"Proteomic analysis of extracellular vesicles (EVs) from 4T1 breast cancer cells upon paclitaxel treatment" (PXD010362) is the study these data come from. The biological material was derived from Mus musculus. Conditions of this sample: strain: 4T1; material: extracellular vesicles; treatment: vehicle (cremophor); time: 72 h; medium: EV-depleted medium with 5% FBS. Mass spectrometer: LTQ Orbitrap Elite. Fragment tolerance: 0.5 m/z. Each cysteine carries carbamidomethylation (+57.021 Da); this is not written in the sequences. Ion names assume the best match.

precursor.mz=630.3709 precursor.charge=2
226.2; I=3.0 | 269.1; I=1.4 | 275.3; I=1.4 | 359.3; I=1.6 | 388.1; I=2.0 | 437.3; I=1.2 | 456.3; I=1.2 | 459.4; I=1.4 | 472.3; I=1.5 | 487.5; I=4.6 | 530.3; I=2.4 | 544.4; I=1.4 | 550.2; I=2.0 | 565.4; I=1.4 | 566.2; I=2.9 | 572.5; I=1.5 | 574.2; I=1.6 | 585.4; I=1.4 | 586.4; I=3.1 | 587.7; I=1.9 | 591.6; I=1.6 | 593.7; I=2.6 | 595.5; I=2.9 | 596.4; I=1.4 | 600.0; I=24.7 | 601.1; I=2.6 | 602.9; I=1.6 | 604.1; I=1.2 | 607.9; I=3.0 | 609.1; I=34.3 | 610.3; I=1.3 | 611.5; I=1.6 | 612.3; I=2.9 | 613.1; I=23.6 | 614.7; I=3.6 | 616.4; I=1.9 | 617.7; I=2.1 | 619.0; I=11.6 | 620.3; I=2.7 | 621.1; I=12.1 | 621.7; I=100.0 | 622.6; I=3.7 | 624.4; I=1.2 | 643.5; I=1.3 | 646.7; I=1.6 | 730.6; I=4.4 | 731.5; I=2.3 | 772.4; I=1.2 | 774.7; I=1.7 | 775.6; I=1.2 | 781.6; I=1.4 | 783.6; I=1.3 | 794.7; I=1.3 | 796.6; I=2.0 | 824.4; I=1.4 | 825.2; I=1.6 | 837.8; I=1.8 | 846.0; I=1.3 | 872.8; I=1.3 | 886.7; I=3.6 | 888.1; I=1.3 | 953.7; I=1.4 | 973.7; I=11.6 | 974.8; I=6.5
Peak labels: no assignments
Ranked matches: unknown
Observed mass: 1258.727 Da